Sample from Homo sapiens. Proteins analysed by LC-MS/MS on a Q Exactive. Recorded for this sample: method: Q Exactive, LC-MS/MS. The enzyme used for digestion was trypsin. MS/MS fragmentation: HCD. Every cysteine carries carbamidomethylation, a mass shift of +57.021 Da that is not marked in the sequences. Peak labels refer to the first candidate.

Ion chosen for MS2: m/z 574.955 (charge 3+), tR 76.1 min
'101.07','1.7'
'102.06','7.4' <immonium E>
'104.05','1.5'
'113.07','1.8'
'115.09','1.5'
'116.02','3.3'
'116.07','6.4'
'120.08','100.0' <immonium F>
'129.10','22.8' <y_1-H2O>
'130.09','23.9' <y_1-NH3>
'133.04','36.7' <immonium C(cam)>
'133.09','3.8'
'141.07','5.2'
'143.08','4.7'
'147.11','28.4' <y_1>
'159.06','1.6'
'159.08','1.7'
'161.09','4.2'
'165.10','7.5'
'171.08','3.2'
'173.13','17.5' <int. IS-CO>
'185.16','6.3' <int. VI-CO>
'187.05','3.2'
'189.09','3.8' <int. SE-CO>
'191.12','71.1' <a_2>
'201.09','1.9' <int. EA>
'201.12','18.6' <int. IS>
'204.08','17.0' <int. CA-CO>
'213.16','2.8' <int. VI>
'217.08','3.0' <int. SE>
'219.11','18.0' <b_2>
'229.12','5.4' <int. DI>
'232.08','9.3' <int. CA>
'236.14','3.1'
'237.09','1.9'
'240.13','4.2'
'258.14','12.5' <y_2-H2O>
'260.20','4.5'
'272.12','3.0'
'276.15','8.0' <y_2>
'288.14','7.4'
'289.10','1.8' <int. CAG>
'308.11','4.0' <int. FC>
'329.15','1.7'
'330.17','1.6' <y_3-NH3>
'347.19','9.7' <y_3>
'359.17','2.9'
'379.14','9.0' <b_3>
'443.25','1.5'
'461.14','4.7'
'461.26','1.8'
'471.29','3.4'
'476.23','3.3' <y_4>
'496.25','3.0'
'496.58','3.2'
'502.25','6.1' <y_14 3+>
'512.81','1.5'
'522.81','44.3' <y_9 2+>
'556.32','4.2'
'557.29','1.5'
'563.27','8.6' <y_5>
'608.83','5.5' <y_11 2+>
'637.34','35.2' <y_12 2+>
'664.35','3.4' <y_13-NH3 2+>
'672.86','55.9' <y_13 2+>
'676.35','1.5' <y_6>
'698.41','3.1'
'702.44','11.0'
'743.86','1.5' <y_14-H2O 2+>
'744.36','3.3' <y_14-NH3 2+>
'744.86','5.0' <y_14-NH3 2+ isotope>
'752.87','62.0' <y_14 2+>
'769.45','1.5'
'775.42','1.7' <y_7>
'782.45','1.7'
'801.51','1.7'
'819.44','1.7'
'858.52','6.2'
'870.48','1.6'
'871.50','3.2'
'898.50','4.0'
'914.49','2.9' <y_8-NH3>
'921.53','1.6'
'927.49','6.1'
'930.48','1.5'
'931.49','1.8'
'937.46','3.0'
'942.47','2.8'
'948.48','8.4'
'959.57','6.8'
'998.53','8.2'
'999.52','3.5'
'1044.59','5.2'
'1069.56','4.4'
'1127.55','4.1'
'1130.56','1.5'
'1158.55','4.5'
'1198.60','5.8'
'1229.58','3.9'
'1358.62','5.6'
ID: AFCAGGDIRVISEAEK
Posterior probability: 0.99
Also possible: n/a
Modified residues: only the fixed ones; Calculated monoisotopic mass: 1721.8407 Da; Bond coverage: 12 of 15; Protein match: 3-hydroxyisobutyryl-CoA hydrolase, mitochondrial (HIBCH, Q6NVY1); Protein positions: 93-108; Taxon: Homo sapiens; Residues the ladder does not order: A1-F2, G6-D7, I8-R9